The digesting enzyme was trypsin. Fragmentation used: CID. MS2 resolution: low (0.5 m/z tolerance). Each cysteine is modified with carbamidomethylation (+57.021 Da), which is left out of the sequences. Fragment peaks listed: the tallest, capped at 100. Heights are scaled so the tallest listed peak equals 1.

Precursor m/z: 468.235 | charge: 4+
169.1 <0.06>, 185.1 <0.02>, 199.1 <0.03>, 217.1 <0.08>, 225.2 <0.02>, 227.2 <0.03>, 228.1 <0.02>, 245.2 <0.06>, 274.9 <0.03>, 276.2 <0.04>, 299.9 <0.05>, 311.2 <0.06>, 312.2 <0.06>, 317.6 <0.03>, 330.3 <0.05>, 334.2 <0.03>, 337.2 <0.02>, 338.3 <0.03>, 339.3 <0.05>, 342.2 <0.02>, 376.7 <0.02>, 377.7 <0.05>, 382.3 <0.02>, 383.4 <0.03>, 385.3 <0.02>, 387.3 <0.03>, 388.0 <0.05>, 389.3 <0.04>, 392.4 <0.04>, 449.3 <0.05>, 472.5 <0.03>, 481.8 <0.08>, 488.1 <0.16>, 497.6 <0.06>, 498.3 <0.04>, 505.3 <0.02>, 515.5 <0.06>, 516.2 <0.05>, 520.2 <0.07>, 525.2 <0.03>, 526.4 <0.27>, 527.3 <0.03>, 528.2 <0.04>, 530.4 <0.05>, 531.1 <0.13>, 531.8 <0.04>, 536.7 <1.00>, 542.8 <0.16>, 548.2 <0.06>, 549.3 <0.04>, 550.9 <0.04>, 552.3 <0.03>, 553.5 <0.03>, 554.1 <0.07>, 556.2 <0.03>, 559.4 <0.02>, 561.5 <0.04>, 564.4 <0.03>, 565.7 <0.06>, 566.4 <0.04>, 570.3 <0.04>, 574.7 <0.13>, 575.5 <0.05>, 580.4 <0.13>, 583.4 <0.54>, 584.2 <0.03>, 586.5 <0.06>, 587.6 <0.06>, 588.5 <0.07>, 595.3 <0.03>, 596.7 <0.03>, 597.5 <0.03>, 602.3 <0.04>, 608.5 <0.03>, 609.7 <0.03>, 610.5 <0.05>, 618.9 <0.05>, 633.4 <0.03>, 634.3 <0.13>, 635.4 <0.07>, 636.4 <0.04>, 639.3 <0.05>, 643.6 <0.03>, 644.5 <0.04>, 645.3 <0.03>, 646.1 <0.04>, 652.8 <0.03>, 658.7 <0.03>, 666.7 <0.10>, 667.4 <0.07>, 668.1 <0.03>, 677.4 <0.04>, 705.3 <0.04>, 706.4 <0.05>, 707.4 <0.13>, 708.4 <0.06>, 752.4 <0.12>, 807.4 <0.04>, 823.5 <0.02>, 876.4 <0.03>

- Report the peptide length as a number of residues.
  Number of residues: 16.

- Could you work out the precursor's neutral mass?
  Computed: 1868.911 Da. Method: (m/z − 1.00728) × 4.

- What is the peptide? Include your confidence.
  #1 IMFQNANGLGFEVHHR: firm, 99%

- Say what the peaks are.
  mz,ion
548.2,y4
526.4,y9²⁺
583.4,y10²⁺ +N
542.8,y14³⁺
245.2,b2 +IM
520.2,b4 +FQ
634.3,b5 +N
705.3,b6 +A
876.4,b8 +NG
666.7,y12-H2O²⁺
536.7,y14-H2O³⁺
580.4,y15-H2O³⁺
217.1,a2
574.7,y10-H2O²⁺ or y10-NH3²⁺
635.4,b5 13C

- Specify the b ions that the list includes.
  b2, b4, b5, b6 and b8.

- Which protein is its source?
  UDP-N-acetylmuramate:L-alanyl-gamma-D-glutamyl-meso-diaminopimelate ligase (B9G79_09325, A0A1Z3N8F0, Bdellovibrio bacteriovorus), residues 259 to 274.

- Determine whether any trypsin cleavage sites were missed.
  No site was missed.

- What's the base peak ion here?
  That peak, m/z 536.7, is y14-H2O³⁺: the last 14 residues (FQNANGLGFEVHHR), charge 3+ after loss of water.